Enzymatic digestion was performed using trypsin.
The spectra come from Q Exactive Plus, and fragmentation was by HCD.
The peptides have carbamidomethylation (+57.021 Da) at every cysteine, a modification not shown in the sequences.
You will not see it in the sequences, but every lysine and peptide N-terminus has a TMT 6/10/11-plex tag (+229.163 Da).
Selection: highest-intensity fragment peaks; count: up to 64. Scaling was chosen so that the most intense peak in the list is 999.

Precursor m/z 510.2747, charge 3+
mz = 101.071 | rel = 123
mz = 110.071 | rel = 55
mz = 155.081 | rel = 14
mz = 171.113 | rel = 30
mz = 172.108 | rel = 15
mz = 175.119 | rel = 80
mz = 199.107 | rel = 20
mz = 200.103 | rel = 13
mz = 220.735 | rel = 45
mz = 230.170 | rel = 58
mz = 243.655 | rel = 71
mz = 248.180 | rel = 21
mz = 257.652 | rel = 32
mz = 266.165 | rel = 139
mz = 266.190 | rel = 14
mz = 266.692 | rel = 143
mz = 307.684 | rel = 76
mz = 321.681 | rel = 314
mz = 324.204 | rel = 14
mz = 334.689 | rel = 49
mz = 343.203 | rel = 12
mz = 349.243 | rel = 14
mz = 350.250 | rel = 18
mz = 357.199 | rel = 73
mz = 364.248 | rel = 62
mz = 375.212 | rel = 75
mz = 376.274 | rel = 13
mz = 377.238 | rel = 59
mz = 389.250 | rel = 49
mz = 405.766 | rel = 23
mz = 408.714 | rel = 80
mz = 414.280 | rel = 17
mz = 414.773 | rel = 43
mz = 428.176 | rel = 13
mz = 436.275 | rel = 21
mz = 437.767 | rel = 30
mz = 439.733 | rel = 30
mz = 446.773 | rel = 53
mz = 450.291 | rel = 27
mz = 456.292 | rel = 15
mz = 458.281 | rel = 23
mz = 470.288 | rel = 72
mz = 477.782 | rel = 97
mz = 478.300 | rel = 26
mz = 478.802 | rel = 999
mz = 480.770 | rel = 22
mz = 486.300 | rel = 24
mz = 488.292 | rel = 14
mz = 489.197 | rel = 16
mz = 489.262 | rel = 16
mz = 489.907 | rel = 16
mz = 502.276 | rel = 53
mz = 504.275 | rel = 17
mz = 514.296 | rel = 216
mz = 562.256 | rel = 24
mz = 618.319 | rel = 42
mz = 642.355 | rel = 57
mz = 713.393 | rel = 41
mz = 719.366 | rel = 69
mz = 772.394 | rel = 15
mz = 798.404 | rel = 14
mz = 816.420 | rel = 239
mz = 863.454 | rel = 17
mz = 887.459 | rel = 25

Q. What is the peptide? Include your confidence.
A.
  FHQAPTNDTLR (confidence 99%)

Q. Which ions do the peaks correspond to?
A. immonium Q (101.07), immonium H (110.07), y1 (175.12), whole tag (230.17), b2++ (257.65), b3++ (321.68), a1 (349.24), b4++ (357.20), b1 (377.24), y3 (389.25), y7++ (408.71), internal-PTND (428.18), a2 (486.30), y4 (504.28), b2 (514.30), y5 (618.32), b3 (642.36), b4 (713.39), y6 (719.37), y7-H2O (798.40), y7 (816.42), y8 (887.46)

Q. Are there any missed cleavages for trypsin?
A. Missed cleavages: none.

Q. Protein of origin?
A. histidine kinase (E8L03_15280, A0ABX6NJK1), residues 732 to 742; number of other genes with the same peptide: 1.

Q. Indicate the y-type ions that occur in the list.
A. y1, y3, y4, y5, y6, y7 and y8.

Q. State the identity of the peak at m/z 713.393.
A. The peak at m/z 713.393 comes from b4, that is, the first 4 residues (FHQA), charge 1+.